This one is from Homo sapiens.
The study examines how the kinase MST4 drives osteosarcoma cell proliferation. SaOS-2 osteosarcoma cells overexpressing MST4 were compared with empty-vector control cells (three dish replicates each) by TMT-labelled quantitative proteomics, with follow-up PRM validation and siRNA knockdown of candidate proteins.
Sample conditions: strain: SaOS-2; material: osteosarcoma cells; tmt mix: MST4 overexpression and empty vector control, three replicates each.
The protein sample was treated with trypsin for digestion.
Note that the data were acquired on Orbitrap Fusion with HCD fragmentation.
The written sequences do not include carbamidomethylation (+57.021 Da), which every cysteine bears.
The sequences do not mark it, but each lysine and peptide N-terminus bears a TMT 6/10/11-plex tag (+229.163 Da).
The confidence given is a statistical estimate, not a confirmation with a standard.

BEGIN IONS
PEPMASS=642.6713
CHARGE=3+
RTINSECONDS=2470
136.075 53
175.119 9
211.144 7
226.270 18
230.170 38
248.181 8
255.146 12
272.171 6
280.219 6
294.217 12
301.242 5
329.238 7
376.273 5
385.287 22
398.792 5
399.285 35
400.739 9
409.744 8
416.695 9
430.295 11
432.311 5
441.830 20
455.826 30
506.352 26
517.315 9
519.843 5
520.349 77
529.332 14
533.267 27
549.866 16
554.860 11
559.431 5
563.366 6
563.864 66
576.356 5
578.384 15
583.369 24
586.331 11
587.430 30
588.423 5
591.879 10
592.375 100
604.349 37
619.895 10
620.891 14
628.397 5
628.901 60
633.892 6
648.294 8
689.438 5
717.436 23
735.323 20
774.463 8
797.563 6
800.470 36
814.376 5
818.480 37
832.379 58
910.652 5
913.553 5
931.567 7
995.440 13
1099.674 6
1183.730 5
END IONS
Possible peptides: {"VTSSITIYPSDSSSPR": 0.99}
PTMs: only the fixed ones
Elemental formula: C80[13C]4H137N20[15N]O30
Mass error: -1.2 ppm
Share of listed intensity explained: 36%
Cleavages seen: 12 of 15
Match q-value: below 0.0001
Protein: Leucine zipper protein 1 (LUZP1, Q86V48)
Protein positions: 792-807
Stretches of unproven order: T2-S3
Assignments:
y1+ +R 175.12
y2+ +P 272.17
y5+ +SSS 533.27
y6+ +D 648.29
y7+ +S 735.32
y8+ +P 832.38
y8++ 416.70
y9+ +Y 995.44
b1+ +V 329.24
b3+ +TS 517.32
b4+ +S 604.35
b5+ +I 717.44
b6+ +T 818.48
b7+ +I 931.57
y2-NH3+ 255.15
b6-H2O+ 800.47
b7-H2O+ 913.55
a1+ 301.24
a4+ 576.36
a5+ 689.44
Imm-Y 136.08
cleaved tag 230.17